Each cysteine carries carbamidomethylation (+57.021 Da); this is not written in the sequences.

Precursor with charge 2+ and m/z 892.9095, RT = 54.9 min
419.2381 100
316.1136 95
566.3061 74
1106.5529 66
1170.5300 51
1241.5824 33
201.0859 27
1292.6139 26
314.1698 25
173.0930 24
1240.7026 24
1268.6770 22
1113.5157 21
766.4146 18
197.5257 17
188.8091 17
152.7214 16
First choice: AEDLDAGAM[+15.9949]ETVFPFR
Estimated probability: 0.90
Lower-ranked matches: nothing close
Modified residues: oxidation on M9
Chemical formula: C78H117N19O27S
Error: -2.4 ppm
Bond coverage: 6 of 15
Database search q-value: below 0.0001
Species: Amycolatopsis mediterranei
Neutral mass: 1783.804 Da
Order taken from the database: A1-E2, L4-D5, A6-E10, T11-V12, P14-R16
Assigned peaks: 173.0930 is a2, 201.0859 is b2, 316.1136 is b3, 419.2381 is y3, 566.3061 is y4, 766.4146 is y6, 1106.5529 is y10-CH4SO, 1241.5824 is y11, 1292.6139 is y12-CH4SO

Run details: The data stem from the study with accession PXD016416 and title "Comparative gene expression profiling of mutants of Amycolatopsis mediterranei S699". The analysed material came from Amycolatopsis mediterranei S699. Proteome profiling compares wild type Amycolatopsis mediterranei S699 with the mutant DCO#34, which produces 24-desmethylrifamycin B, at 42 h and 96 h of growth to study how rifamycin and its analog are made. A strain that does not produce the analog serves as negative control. Sample conditions: material: cells. Peptides were produced with trypsin as the protease. The mass spectrometer was Q Exactive.